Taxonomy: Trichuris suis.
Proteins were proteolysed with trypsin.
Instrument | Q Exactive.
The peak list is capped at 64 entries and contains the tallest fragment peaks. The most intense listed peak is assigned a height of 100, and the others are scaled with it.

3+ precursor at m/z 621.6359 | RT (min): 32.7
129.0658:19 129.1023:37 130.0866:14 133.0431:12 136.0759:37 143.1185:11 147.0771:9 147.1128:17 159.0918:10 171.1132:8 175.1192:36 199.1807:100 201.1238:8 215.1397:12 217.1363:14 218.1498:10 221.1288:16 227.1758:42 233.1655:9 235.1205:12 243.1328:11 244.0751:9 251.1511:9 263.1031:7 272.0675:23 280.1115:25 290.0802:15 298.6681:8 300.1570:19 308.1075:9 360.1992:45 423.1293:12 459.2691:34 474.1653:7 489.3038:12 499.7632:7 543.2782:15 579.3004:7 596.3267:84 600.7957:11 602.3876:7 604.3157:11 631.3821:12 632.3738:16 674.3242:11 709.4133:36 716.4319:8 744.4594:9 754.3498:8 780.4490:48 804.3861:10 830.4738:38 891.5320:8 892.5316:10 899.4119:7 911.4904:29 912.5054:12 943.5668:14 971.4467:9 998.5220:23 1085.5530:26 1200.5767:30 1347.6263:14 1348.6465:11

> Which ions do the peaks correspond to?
{"Imm-C(cam)": 133.0431, "y1": 175.1192, "a2": 199.1807, "LE-28 internal": 215.1397, "b2": 227.1758, "LE internal": 243.1328, "IH internal": 251.1511, "FD internal": 263.1031, "C(+57.02)F-28 internal": 280.1115, "EC(+57.02) internal": 290.0802, "y5^2": 298.6681, "C(+57.02)F internal": 308.1075, "y3": 360.1992, "y4": 459.2691, "y9^2": 499.7632, "y10^2": 543.2782, "y5-17": 579.3004, "y5": 596.3267, "y11^2": 600.7957, "y12^2": 674.3242, "y6": 709.4133, "y13^2": 754.3498, "y7": 780.4490, "y8": 911.4904, "y9": 998.5220, "y10": 1085.5530, "y11": 1200.5767}

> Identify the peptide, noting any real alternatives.
LLEC(+57.02)FDSSMAIHVGQR [99%]
Looks chimeric with: ADLINNLGTIAK, 2+, precursor 621.86. Ions: y1 147.1128, y2 218.1498, b3 300.1570, y5 489.3038, y6 602.3876, y7 716.4319, y8 830.4738